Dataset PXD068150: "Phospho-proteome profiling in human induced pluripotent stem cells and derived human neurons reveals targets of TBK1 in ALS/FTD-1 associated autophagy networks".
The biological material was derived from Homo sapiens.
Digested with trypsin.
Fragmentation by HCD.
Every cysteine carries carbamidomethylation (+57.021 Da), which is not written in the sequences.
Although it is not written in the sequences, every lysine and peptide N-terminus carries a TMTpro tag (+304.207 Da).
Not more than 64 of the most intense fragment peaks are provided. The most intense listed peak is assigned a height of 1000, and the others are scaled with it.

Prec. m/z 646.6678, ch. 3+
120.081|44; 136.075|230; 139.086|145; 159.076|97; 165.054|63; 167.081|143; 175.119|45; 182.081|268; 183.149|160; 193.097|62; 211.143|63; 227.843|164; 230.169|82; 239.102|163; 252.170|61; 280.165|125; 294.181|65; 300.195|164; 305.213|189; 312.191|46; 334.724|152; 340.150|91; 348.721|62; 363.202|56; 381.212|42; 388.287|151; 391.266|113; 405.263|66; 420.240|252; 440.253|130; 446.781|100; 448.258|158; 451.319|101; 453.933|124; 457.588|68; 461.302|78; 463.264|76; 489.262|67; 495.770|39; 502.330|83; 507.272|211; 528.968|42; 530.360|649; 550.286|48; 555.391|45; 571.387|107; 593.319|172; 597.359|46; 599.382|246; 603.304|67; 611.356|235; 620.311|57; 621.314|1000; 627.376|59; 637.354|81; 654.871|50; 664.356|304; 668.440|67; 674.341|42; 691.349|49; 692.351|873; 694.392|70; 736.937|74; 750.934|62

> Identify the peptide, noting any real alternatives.
DSNAPKS[Phospho]PLTGY (99%)

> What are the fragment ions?
136.075 Y immonium, 159.076 internal-TG, 182.081 y(1), 183.149 internal-PL-CO, 211.143 internal-PL, 239.102 y(2), 294.181 internal-PLT-H2O, 305.213 tag ion, 312.191 internal-PLT, 340.150 y(3), 420.240 b(1), 489.262 b(2)-H2O, 507.272 b(2), 530.360 internal-PK, 550.286 y(5), 593.319 a(3), 603.304 b(3)-H2O, 611.356 b(6)++, 621.314 b(3), 664.356 a(4), 674.341 b(4)-H2O, 692.351 b(4), 694.392 b(8)-H3PO4++, 750.934 b(9)-H3PO4++